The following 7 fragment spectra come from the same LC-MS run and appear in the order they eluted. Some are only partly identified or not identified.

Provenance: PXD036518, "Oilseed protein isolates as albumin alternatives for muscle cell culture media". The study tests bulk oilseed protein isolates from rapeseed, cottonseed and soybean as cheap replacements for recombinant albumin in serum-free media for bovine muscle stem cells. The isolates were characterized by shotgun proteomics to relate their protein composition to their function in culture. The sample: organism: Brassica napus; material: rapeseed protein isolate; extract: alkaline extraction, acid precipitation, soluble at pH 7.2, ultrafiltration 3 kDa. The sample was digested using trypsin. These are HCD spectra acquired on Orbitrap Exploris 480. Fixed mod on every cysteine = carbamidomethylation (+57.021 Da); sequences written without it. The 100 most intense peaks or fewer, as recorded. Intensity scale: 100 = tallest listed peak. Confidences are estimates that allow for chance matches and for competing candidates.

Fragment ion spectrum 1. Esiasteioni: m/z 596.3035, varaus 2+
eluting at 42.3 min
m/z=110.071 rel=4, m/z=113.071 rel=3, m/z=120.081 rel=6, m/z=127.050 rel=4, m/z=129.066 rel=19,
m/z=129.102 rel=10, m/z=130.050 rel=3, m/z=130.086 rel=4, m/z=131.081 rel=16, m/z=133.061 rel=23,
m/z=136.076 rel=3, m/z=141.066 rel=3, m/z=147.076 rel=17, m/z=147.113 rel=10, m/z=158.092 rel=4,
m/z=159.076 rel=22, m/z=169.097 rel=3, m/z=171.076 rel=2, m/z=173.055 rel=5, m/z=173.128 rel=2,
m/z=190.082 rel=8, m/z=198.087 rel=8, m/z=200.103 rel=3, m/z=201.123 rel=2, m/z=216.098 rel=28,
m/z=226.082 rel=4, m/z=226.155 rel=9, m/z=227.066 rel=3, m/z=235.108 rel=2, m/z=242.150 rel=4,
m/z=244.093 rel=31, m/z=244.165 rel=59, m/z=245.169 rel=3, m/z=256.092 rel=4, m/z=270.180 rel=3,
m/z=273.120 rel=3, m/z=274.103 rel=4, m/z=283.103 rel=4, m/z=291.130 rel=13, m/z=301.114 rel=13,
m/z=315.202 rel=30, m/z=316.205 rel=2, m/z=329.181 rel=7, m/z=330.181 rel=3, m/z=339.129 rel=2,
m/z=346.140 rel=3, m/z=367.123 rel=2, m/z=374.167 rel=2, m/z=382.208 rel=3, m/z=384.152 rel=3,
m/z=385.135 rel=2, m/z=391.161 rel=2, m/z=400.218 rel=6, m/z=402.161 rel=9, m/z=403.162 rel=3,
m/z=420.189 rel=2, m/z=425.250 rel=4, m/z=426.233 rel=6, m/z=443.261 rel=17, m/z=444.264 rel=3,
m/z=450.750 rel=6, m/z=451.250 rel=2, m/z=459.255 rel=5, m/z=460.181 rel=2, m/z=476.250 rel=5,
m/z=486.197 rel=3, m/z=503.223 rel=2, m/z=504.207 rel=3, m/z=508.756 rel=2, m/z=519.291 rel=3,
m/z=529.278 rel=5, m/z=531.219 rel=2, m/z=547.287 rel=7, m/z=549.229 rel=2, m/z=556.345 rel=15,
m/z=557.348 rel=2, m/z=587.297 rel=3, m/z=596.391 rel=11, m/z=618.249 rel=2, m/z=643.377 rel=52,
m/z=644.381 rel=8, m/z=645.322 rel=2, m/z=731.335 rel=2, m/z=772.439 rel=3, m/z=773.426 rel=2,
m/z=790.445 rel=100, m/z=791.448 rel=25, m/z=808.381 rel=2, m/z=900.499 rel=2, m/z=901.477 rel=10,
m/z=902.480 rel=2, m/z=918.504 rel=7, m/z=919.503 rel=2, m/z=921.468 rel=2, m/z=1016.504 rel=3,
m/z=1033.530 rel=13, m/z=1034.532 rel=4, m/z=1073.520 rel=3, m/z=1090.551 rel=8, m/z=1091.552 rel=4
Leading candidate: TGN(deam)QFSIQAPK
Confidence in the match: 99%
Chemical formula: C52H82N14O18; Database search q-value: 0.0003; Order not fixed by the main ion series: none
Identified fragments: 120.08 = immonium F; 129.10 = y1-H2O; 130.09 = y1-NH3; 131.08 = a2; 141.07 = b2-H2O; 147.11 = y1; 159.08 = b2; 169.10 = int AP; 173.06 = int GN(deam); 173.13 = int SI-CO; 200.10 = int QA; 201.12 = int SI; 216.10 = int N(deam)Q-CO; 226.16 = y2-H2O; 235.11 = int FS; 242.15 = int IQ; 244.09 = int N(deam)Q; 244.17 = y2; 245.17 = y2 13C; 256.09 = b3-H2O; 274.10 = b3; 301.11 = int GN(deam)Q; 315.20 = y3; 316.21 = y3 13C; 329.18 = int SIQ; 330.18 = int SIQ 13C; 374.17 = a4; 384.15 = b4-H2O; 385.14 = b4-NH3; 391.16 = int N(deam)QF; 400.22 = int SIQA; 402.16 = b4; 403.16 = b4 13C; 425.25 = y4-H2O; 426.23 = y4-NH3; 443.26 = y4; 444.26 = y4 13C; 450.75 = y8-H2O^2+; 451.25 = y8-H2O^2+ 13C; 476.25 = int QFSI; 508.76 = y9-NH3^2+; 531.22 = b5-H2O; 549.23 = b5; 556.35 = y5; 557.35 = y5 13C; 587.30 = p-H2O^2+; 618.25 = b6-H2O; 643.38 = y6; 644.38 = y6 13C; 731.34 = b7-H2O; 772.44 = y7-H2O; 773.43 = y7-NH3; 790.45 = y7; 791.45 = y7 13C; 900.50 = y8-H2O; 901.48 = y8-NH3; 902.48 = y8-NH3 13C; 918.50 = y8; 919.50 = y8 13C; 1016.50 = y9-NH3; 1033.53 = y9; 1034.53 = y9 13C; 1073.52 = y10-NH3; 1090.55 = y10; 1091.55 = y10 13C

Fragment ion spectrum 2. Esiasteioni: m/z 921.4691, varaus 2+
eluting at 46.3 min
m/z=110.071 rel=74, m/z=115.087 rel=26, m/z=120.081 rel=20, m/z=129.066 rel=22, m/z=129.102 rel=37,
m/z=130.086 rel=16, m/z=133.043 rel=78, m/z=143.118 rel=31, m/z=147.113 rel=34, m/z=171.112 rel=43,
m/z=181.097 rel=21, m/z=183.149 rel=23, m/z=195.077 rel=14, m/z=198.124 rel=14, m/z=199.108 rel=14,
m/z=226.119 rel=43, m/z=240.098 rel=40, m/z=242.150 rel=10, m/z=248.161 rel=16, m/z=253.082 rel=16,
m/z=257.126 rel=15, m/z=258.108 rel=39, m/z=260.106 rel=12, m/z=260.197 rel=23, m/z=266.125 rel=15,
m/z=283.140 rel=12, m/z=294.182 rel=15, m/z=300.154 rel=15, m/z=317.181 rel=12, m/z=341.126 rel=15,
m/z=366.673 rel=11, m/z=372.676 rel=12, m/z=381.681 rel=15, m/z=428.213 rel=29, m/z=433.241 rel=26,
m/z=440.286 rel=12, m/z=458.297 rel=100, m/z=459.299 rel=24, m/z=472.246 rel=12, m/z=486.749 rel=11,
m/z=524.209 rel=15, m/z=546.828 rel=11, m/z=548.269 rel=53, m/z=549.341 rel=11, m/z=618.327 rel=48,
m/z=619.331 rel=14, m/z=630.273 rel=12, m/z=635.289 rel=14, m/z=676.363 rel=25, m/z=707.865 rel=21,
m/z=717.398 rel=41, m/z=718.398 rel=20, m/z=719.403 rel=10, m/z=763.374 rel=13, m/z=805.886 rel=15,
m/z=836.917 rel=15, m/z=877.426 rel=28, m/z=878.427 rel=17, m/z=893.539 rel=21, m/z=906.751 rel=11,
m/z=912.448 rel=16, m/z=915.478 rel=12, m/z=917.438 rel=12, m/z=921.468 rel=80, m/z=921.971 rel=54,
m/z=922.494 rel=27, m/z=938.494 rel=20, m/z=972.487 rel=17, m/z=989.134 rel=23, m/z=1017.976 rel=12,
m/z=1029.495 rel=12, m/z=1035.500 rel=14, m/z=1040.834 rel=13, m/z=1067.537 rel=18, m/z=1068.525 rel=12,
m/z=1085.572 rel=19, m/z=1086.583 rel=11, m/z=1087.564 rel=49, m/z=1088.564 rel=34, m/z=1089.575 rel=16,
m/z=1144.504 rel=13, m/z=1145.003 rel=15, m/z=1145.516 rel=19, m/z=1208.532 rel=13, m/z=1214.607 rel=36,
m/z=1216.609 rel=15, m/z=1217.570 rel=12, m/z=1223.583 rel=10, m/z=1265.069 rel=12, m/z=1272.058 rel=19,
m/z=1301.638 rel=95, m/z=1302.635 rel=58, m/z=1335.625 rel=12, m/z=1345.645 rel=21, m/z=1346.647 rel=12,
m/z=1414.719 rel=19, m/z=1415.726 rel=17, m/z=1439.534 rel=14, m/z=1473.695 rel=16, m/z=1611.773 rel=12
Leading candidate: GIEQISFEYVKN(deam)GQTK
Confidence in the match: 99%
Chemical formula: C82H128N20O28; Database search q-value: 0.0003; Order not fixed by the main ion series: G1-I2, Y9-V10, G13-Q14
Identified fragments: 120.08 = immonium F; 129.10 = y1-H2O; 130.09 = y1-NH3; 143.12 = a2; 147.11 = y1; 171.11 = b2; 248.16 = y2; 300.15 = b3; 428.21 = b4; 433.24 = y4; 548.27 = y5; 676.36 = y6; 707.87 = y12^2+; 763.37 = y13-NH3^2+; 921.47 = p^2+; 921.97 = p^2+ 13C; 938.49 = y8; 1067.54 = y9; 1214.61 = y10; 1301.64 = y11; 1302.64 = y11 13C; 1414.72 = y12; 1415.73 = y12 13C

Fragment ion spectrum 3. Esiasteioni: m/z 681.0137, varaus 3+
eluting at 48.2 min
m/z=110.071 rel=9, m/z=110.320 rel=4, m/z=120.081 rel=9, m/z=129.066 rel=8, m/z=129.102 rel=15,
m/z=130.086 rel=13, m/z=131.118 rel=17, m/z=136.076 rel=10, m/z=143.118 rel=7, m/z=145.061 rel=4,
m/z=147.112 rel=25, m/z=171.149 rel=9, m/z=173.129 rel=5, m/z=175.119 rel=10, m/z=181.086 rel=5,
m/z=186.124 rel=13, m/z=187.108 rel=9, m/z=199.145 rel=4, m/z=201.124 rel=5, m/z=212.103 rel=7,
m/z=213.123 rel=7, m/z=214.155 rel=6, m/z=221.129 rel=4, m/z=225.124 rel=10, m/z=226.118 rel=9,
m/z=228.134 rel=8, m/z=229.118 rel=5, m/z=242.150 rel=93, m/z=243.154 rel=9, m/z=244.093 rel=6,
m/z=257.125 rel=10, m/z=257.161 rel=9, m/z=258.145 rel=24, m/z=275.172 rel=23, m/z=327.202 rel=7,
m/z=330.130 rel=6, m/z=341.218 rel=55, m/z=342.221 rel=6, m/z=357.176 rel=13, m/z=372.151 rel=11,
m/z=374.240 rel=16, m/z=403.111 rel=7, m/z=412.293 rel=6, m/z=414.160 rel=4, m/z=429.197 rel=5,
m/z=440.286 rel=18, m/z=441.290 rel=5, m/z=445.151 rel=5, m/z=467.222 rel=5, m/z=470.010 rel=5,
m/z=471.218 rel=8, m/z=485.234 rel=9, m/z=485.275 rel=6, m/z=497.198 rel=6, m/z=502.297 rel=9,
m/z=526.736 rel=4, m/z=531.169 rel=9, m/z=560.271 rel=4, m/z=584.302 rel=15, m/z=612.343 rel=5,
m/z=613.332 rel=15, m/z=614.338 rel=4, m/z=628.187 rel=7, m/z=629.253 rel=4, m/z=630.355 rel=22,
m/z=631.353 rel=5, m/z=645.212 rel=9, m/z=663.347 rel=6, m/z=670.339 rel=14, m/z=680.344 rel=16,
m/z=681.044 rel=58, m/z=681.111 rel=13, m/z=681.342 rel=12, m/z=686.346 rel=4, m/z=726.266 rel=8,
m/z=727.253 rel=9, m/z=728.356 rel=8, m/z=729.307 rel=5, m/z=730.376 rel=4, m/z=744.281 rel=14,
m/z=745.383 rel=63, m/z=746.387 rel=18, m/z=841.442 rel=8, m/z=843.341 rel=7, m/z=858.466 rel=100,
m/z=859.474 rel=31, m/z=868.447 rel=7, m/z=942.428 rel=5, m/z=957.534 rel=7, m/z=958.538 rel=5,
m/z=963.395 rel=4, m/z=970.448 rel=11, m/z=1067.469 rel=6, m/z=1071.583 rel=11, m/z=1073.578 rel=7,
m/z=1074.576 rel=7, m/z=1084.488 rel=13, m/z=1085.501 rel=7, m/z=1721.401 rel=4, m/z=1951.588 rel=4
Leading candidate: IQVVN(deam)DN(deam)GQNVLDQQVQK
Confidence in the match: 95%
Chemical formula: C85H141N25O33; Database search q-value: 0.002; Order not fixed by the main ion series: I1-Q2, N5-D6, N7-Q9
Identified fragments: 129.10 = y1-H2O; 130.09 = y1-NH3; 147.11 = y1; 171.15 = int VV-CO; 199.15 = int VV; 201.12 = int LD-CO; 214.16 = a2; 225.12 = b2-NH3; 228.13 = int QV; 229.12 = int LD; 242.15 = b2; 243.15 = b2 13C; 244.09 = int DQ; 257.13 = int QQ; 257.16 = y2-H2O; 258.15 = y2-NH3; 275.17 = y2; 327.20 = int QVV; 330.13 = int VN(deam)D; 341.22 = b3; 342.22 = b3 13C; 357.18 = int LDQ; 372.15 = int DQQ; 374.24 = y3; 403.11 = int N(deam)DN(deam)G; 412.29 = a4; 429.20 = int VVN(deam)D; 440.29 = b4; 441.29 = b4 13C; 471.22 = int DQQV; 485.23 = int LDQQ; 485.28 = y4-NH3; 502.30 = y4; 613.33 = y5-NH3; 614.34 = y5-NH3 13C; 630.36 = y5; 631.35 = y5 13C; 670.34 = b6; 686.35 = y12^2+; 728.36 = y6-NH3; 745.38 = y6; 746.39 = y6 13C; 841.44 = y7-NH3; 858.47 = y7; 859.47 = y7 13C; 957.53 = y8; 958.54 = y8 13C; 970.45 = b9; 1067.47 = b10-NH3; 1071.58 = y9; 1084.49 = b10

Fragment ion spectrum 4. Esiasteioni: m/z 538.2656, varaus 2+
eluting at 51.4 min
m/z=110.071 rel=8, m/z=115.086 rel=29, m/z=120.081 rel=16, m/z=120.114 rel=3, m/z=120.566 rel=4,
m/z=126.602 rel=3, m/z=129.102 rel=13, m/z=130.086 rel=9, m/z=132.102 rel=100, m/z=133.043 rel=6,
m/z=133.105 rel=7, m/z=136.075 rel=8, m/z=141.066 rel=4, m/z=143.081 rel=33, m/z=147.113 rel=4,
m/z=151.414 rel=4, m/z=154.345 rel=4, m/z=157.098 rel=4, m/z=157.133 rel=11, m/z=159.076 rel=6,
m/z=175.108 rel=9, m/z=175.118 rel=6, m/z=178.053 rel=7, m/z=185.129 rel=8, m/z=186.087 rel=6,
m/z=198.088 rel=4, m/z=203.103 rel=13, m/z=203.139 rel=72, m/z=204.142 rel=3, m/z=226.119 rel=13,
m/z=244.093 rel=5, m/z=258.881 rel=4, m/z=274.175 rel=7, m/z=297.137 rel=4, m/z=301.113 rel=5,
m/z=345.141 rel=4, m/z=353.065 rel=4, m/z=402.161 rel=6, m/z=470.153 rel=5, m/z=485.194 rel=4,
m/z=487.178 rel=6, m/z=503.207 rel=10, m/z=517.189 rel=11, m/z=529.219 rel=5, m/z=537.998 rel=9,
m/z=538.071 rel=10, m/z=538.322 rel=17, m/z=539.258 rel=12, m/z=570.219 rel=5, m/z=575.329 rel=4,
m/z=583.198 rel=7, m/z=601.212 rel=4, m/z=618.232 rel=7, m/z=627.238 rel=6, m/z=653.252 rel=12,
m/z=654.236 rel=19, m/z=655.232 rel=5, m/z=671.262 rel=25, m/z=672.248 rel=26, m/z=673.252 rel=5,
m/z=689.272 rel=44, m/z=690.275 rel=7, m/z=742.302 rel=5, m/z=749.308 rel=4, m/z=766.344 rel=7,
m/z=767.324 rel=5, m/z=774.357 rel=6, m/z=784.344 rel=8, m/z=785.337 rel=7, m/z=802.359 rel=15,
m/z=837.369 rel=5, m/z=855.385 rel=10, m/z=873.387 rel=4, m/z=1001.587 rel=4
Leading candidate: TTGNEDAIAAL
Confidence in the match: 99%
Chemical formula: C44H74N12O19; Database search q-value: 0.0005; Peptide ends: one end was not made by the enzyme; Order not fixed by the main ion series: G3-E5
Identified fragments: 115.09 = int AA-CO; 132.10 = y1; 133.11 = y1 13C; 141.07 = int TG-H2O; 143.08 = int AA; 159.08 = int TG; 175.11 = a2; 185.13 = y2-H2O; 203.10 = b2; 203.14 = y2; 204.14 = y2 13C; 244.09 = int NE; 274.18 = y3; 301.11 = int GNE; 402.16 = int TGNE; 485.19 = b5-H2O; 503.21 = b5; 601.21 = b6-NH3; 618.23 = b6; 671.26 = b7-H2O; 672.25 = b7-NH3; 673.25 = b7-NH3 13C; 689.27 = b7; 690.28 = b7 13C; 774.36 = a8; 784.34 = b8-H2O; 785.34 = b8-NH3; 802.36 = b8; 855.39 = b9-H2O; 873.39 = b9

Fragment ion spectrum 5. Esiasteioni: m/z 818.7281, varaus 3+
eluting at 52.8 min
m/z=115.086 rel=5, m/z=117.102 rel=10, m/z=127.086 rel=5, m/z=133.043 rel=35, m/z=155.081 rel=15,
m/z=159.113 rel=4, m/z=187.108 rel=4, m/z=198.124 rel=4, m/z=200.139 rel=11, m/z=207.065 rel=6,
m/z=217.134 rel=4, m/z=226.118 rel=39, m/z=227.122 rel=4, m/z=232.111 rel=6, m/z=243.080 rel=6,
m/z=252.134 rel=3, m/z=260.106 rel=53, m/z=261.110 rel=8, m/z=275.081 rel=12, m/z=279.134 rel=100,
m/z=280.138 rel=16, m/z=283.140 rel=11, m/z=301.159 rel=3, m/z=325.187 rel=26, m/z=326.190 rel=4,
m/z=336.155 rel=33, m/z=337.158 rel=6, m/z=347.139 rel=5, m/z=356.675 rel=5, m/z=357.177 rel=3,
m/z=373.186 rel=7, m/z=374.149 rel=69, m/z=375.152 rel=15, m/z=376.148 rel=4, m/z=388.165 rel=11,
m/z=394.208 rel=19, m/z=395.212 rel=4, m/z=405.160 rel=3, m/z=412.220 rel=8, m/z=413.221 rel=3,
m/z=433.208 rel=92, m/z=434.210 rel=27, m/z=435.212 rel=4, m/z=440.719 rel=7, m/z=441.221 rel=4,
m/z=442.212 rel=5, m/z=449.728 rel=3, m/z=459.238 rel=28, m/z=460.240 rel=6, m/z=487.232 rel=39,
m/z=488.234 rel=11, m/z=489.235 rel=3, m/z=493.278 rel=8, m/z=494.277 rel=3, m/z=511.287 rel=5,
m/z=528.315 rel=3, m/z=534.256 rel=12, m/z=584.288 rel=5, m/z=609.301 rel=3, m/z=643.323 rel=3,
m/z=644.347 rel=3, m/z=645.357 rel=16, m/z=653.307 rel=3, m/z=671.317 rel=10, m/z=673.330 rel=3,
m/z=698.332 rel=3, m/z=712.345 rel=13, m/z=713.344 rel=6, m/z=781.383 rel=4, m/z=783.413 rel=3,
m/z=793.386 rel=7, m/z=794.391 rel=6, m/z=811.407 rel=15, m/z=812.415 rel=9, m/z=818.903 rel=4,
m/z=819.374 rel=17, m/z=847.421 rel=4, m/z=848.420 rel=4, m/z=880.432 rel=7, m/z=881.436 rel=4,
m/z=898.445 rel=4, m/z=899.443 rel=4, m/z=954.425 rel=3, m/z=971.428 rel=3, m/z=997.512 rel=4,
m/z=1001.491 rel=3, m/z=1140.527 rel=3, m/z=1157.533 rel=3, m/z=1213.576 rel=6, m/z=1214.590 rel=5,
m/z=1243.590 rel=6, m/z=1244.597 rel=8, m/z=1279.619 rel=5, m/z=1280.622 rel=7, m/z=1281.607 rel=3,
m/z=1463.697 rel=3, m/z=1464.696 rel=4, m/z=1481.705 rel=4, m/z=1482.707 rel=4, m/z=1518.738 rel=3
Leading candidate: VCNIPQVSVCPFQK(hex)TTPGPY
Confidence in the match: 90%
Chemical formula: C108H168N26O35S2; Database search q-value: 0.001; Order not fixed by the main ion series: V1-C2, P11-T15, P19-Y20
Identified fragments: 127.09 = int PG-CO; 133.04 = immonium C(cam); 155.08 = int PG; 159.11 = int VS-CO; 187.11 = int VS; 198.12 = int PQ-CO; 226.12 = int PQ; 227.12 = int PQ 13C; 232.11 = a2; 252.13 = int PGP; 260.11 = b2; 261.11 = b2 13C; 275.08 = int CN; 279.13 = y2; 280.14 = y2 13C; 325.19 = int NIP; 326.19 = int NIP 13C; 336.16 = y3; 337.16 = y3 13C; 347.14 = int SVC; 357.18 = int TTPG; 373.19 = int PFQ; 374.15 = b3; 375.15 = b3 13C; 388.17 = int CNI; 405.16 = int CPF; 412.22 = int PQVS; 413.22 = int PQVS 13C; 433.21 = y4; 434.21 = y4 13C; 435.21 = y4 13C2; 459.24 = a4; 460.24 = a4 13C; 487.23 = b4; 488.23 = b4 13C; 489.24 = b4 13C2; 511.29 = int PQVSV; 534.26 = y5; 584.29 = b5; 671.32 = int PQVSVC; 712.35 = b6; 713.34 = b6 13C; 783.41 = a7; 811.41 = b7; 812.42 = b7 13C; 880.43 = b8-H2O; 881.44 = b8-H2O 13C; 898.45 = b8; 899.44 = b8 13C; 997.51 = b9; 1140.53 = b10-NH3; 1157.53 = b10; 1279.62 = y10-H2O; 1280.62 = y10-H2O 13C

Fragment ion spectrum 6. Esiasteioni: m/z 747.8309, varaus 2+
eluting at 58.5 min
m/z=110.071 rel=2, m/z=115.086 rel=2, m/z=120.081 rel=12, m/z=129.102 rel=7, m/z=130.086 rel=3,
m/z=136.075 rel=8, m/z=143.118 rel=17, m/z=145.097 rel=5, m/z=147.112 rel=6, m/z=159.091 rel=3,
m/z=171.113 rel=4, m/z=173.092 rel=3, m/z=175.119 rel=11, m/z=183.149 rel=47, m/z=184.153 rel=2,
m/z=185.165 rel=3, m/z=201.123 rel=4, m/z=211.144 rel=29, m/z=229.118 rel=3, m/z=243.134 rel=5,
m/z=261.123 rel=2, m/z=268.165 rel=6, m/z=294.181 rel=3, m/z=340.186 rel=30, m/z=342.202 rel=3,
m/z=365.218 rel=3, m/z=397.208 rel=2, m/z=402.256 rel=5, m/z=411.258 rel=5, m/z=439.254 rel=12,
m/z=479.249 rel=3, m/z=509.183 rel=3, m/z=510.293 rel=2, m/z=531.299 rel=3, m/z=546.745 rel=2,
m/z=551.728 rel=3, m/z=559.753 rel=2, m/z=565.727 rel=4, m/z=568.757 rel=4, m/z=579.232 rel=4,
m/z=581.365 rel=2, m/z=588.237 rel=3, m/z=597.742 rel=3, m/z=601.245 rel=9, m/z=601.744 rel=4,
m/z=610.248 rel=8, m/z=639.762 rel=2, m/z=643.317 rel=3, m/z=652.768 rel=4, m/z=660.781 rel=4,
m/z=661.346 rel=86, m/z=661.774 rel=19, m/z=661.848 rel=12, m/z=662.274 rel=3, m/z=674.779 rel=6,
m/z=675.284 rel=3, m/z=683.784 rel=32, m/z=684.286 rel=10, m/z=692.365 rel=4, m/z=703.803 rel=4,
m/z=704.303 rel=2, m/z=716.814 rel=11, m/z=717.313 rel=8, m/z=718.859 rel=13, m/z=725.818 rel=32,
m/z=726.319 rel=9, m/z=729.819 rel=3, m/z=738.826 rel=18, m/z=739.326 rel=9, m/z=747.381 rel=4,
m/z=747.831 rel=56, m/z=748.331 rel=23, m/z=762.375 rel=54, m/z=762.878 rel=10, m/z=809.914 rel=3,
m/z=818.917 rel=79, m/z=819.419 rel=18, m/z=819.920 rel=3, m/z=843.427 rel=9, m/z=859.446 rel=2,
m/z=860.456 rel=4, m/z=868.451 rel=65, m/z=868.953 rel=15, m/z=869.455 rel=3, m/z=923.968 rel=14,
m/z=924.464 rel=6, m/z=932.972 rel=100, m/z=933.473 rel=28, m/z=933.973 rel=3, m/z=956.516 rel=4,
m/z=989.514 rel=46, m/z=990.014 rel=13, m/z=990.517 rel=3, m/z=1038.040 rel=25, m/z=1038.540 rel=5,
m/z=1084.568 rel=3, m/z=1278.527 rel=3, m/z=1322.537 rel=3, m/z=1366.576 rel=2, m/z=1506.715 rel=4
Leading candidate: TAGETGFEWIAFK plus a calcium ion in place of two protons (+37.947 Da), site not determined
Confidence in the match: 40%
Next best: something unlisted (prob. 60%)
Identified fragments: 120.08 = immonium F; 129.10 = y1-H2O; 130.09 = y1-NH3; 145.10 = a2; 147.11 = y1; 159.09 = immonium W; 173.09 = b2; 294.18 = y2; 365.22 = y3; 559.75 = y9-H2O^2+; 568.76 = y9^2+; 738.83 = p-H2O^2+; 739.33 = p-H2O^2+ 13C; 747.83 = p^2+; 748.33 = p^2+ 13C

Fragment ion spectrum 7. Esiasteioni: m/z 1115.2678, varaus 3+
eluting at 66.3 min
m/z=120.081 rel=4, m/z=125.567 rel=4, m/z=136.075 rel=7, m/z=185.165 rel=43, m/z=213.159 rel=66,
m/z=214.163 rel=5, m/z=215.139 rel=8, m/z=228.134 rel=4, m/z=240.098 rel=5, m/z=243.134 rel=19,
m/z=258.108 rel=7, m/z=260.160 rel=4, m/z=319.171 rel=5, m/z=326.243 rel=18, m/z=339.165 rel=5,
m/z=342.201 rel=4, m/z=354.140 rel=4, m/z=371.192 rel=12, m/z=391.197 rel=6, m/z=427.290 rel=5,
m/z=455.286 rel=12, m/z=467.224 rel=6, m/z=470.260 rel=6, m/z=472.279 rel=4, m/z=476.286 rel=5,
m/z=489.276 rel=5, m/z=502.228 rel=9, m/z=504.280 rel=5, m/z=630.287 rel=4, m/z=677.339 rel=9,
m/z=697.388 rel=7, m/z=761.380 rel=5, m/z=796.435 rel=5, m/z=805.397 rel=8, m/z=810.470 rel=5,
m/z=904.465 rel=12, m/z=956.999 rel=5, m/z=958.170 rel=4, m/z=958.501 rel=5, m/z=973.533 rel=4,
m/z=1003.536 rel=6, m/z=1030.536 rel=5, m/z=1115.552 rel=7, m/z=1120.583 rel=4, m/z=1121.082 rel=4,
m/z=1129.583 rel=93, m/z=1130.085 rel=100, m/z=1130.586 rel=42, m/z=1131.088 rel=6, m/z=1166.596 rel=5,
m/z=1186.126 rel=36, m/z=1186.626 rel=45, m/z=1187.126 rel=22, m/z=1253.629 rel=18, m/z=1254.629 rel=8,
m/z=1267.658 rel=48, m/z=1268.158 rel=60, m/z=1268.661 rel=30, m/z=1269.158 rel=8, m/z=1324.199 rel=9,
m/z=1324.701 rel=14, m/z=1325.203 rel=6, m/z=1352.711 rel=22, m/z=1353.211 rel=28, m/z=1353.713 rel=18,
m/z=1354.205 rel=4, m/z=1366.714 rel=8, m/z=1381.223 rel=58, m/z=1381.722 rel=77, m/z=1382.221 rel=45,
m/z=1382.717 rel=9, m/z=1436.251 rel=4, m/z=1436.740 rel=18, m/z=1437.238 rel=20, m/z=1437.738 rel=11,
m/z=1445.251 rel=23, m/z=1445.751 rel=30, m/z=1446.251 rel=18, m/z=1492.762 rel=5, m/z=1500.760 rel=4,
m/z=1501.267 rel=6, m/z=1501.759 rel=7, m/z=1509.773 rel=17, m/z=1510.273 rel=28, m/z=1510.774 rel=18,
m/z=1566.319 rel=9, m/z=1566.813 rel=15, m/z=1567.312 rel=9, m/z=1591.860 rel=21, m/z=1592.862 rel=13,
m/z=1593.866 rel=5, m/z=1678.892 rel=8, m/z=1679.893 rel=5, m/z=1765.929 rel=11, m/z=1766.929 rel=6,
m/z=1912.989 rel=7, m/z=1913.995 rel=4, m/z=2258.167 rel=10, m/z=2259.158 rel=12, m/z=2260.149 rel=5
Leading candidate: VIIEQGGLYLPTFFSSPKISYVVQGMGISGR
Confidence in the match: 55%
Next best: LVIEQGGLYLPTFFSSPKISYVVQGMGISGR (prob. 30%)
Identified fragments, assuming the first: 120.08 = immonium F; 136.08 = immonium Y; 185.17 = a2; 213.16 = b2; 214.16 = b2 13C; 215.14 = int IE-CO; 228.13 = int VQ; 240.10 = int EQ-H2O; 243.13 = int IE; 258.11 = int EQ; 319.17 = y3; 326.24 = b3; 371.19 = int IEQ; 391.20 = int GGLY; 427.29 = a4; 455.29 = b4; 489.28 = y5; 677.34 = y7; 697.39 = b7; 796.44 = y15^2+; 805.40 = y8; 810.47 = b8; 904.47 = y9; 957.00 = y18^2+; 973.53 = b9; 1003.54 = y10; 1030.54 = y19^2+; 1120.58 = y21-H2O^2+; 1121.08 = y21-H2O^2+ 13C; 1129.58 = y21^2+; 1130.09 = y21^2+ 13C; 1130.59 = y21^2+ 13C2; 1131.09 = y21^2+ 13C3; 1166.60 = y11; 1186.13 = y22^2+; 1186.63 = y22^2+ 13C; 1187.13 = y22^2+ 13C2; 1253.63 = y12; 1254.63 = y12 13C; 1267.66 = y23^2+; 1268.16 = y23^2+ 13C; 1268.66 = y23^2+ 13C2; 1269.16 = y23^2+ 13C3; 1324.20 = y24^2+; 1324.70 = y24^2+ 13C; 1325.20 = y24^2+ 13C2; 1352.71 = y25^2+; 1353.21 = y25^2+ 13C; 1353.71 = y25^2+ 13C2; 1354.21 = y25^2+ 13C3; 1366.71 = y13; 1381.22 = y26^2+; 1381.72 = y26^2+ 13C; 1382.22 = y26^2+ 13C2; 1382.72 = y26^2+ 13C3; 1436.25 = y27-H2O^2+; 1436.74 = y27-NH3^2+; 1437.24 = y27-NH3^2+ 13C; 1437.74 = y27-NH3^2+ 13C2; 1445.25 = y27^2+; 1445.75 = y27^2+ 13C; 1446.25 = y27^2+ 13C2; 1500.76 = y28-H2O^2+; 1501.27 = y28-H2O^2+ 13C; 1501.76 = y28-H2O^2+ 13C2; 1509.77 = y28^2+; 1510.27 = y28^2+ 13C; 1510.77 = y28^2+ 13C2; 1566.32 = y29^2+; 1566.81 = y29^2+ 13C; 1567.31 = y29^2+ 13C2; 1591.86 = y15; 1592.86 = y15 13C; 1593.87 = y15 13C2; 1678.89 = y16; 1679.89 = y16 13C; 1765.93 = y17; 1766.93 = y17 13C; 1912.99 = y18; 1914.00 = y18 13C; 2258.17 = y21; 2259.16 = y21 13C; 2260.15 = y21 13C2